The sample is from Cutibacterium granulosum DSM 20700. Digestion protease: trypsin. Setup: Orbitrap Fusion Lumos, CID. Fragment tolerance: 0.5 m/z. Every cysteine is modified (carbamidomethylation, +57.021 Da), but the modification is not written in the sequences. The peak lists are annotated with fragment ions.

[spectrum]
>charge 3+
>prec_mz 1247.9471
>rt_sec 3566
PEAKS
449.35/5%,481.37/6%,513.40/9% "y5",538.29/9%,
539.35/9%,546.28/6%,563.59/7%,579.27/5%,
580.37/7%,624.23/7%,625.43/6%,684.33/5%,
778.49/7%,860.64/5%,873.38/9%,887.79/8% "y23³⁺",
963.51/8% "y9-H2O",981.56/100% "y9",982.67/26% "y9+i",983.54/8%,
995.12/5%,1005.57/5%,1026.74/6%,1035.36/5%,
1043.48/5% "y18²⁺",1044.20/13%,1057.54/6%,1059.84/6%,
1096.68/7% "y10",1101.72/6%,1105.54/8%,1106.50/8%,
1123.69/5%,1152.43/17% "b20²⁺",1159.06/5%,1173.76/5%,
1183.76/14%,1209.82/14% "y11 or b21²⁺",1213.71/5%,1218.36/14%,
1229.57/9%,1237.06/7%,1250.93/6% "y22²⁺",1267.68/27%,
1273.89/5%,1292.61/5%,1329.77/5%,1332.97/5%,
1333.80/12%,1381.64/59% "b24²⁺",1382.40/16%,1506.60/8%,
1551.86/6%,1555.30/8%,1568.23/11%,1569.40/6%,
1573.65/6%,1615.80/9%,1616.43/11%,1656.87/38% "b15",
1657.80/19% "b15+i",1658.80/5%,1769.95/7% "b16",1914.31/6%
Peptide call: LSEIEGTRVPCGELDITLYRDDLDPNEQPTPAK
Probability correct: 0.90
Could also be: none in contention
PTMs: only the fixed ones; Molecular formula: C160H257N43O58S; Monoisotopic mass: 3740.8203 Da; Share of listed intensity explained: 45%; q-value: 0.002; Protein: Bifunctional protein PyrR (pyrR, U1F354); Position in protein: 57-89; Order taken from the database: L1-P10, G12-D15, T17-R20, D21-L23, P25-Q28, P29-K33